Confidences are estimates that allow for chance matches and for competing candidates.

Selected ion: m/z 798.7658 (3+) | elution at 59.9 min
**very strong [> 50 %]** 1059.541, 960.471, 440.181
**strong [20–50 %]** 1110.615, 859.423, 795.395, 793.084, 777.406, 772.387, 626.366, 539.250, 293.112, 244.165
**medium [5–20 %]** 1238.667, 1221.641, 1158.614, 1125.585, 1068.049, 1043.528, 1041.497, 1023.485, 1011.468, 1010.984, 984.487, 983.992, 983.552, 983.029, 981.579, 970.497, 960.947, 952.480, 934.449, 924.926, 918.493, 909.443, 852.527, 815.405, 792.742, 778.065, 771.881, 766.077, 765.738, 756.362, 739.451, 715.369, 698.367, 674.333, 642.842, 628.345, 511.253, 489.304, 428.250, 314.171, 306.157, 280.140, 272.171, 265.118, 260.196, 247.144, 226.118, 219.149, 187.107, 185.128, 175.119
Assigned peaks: {"260.196": "y2 +LK", "489.304": "y4 +TQ", "626.366": "y5 +H", "739.451": "y6 +L", "852.527": "y7 +L", "981.579": "y8 +E", "1110.615": "y9 +E", "1238.667": "y10 +Q", "983.029": "y16 2+", "765.738": "y19 3+ +SDK", "187.107": "b2 +VS", "280.140": "b5 2+ +DKE", "1043.528": "b9", "642.842": "b11 2+ +LQ", "771.881": "b13 2+ +EE", "1068.049": "b18 2+", "1221.641": "y10-NH3", "698.367": "b12-H2O 2+", "1059.541": "b18-NH3 2+", "793.084": "precursor-NH3 3+", "766.077": "y19 3+ 13C"}
Leading candidate: VSDKEKIDQLQEELLHTQLK 99%
Molecular formula: C104H176N28O36
Theoretical neutral mass: 2393.2802 Da
Precursor mass error: -1.9 ppm
Bond coverage: 13 of 19
Taxon: Homo sapiens
Precursor neutral mass: 2393.276 Da

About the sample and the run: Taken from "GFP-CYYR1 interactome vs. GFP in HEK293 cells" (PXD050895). The sample was prepared from Homo sapiens. The study asks which proteins interact with the previously uncharacterised protein CYYR1. HEK293 cells were transfected with GFP-CYYR1 or GFP alone, and lysates were purified on GFP-Trap resin and compared by label-free quantitative proteomics, with five biological replicates per condition. Experimental condition: strain: HEK293; material: cell lysate; extract: GFP-Trap affinity pull-down. The protease here was trypsin. These are HCD spectra acquired on Q Exactive HF-X.